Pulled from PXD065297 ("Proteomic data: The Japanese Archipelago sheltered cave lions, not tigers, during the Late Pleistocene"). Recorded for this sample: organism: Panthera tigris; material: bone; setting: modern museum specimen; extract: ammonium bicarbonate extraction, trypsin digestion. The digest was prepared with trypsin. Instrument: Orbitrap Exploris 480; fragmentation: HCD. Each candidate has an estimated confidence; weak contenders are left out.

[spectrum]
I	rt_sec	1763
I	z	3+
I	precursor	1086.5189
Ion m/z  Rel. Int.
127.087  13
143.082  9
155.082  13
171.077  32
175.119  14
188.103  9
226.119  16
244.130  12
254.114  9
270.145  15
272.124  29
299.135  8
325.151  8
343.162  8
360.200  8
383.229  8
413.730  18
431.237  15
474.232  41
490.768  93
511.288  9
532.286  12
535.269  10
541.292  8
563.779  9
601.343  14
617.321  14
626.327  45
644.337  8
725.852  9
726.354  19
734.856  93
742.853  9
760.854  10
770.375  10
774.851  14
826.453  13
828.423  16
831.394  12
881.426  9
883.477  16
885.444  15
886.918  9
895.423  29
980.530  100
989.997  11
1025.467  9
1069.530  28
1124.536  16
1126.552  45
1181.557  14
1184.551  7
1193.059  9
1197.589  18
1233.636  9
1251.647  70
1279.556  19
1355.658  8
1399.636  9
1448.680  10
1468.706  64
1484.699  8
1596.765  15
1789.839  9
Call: GPSGP[Oxidation]P[Oxidation]GPDGNKGEP[Oxidation]GVLGAP[Oxidation]GTAGPSGPSGLP[Oxidation]GER (very weak); else GPSGPP[Oxidation]GP[Oxidation]DGNKGEP[Oxidation]GVLGAP[Oxidation]GTAGPSGPSGLP[Oxidation]GER (very weak)
Positional isomers that this scan does not fully resolve.
Precursor neutral mass: 3256.535 Da
Peaks accounted for, taking the likeliest candidate:
| m/z | ion |
|---|---|
| 175.119 | y1 |
| 474.232 | y4 |
| 644.337 | y6 |
| 828.423 | y8 |
| 885.444 | y9 |
| 1069.530 | y11 |
| 535.269 | y11++ |
| 1126.552 | y12 |
| 563.779 | y12++ |
| 1197.589 | y13 |
| 1355.658 | y15 |
| 1468.706 | y16 |
| 734.856 | y16++ |
| 770.375 | y17++ |
| 1596.765 | y18 |
| 989.997 | y22++ |
| 155.082 | b2 |
| 299.135 | b4 |
| 1279.556 | b14 |
| 774.851 | b17++ |
| 831.394 | b18++ |
| 1789.839 | b20 |
| 895.423 | b20++ |
| 626.327 | y6-H2O |
| 725.852 | y16-H2O++ |
| 886.918 | b20-NH3++ |
| 127.087 | a2 |
| 143.082 | internal-GP[Oxidation]-CO |
| 171.077 | internal-GP[Oxidation] |
| 226.119 | internal-AGP |
| 254.114 | internal-P[Oxidation]GT-H2O |
| 270.145 | internal-P[Oxidation]GV |
| 272.124 | internal-P[Oxidation]GT |
| 343.162 | internal-AP[Oxidation]GT |
| 383.229 | internal-P[Oxidation]GVL |
| 511.288 | internal-P[Oxidation]GVLGA |